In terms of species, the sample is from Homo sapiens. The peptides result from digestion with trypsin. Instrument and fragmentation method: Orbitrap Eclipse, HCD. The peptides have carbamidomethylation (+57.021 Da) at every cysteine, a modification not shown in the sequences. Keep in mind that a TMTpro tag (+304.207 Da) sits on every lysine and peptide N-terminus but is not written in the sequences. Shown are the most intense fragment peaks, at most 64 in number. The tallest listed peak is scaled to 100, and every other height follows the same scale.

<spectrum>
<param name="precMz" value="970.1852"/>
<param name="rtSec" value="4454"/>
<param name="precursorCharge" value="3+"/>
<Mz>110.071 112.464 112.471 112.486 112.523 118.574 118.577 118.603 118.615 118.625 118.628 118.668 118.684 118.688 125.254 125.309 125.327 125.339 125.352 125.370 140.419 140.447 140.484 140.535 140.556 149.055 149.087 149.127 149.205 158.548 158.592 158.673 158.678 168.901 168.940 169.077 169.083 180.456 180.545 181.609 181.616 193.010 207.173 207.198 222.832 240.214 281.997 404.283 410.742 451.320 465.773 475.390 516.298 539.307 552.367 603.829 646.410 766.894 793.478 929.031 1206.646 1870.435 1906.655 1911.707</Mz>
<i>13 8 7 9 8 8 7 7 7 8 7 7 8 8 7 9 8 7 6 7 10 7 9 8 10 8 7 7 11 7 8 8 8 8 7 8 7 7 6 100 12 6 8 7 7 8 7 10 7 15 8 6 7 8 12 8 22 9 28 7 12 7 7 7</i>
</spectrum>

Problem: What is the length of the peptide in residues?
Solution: Residues: 19.

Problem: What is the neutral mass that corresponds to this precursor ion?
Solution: The calculation (m/z − 1.00728) × 3 returns 2907.534 Da.

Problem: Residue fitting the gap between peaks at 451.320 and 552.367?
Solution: The gap amounts to 101.047; the matching residue is threonine (T) at residue mass 101.048.

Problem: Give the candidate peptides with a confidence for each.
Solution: VLEFHFEPNDYFTNSVLTK
Match probability: 0.99

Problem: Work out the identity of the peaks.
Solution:
110.07	imm H
404.28	b1
451.32	y1
465.77	b5^2
539.31	b6^2
552.37	y2
603.83	b7^2
646.41	b3
766.89	b10^2
793.48	b4
1206.65	b7

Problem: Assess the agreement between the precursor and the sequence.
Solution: The m/z should be 970.1841 in theory, so the error is +1.2 ppm.

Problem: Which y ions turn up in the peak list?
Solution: y1 and y2.

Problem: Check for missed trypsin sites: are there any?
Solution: Zero.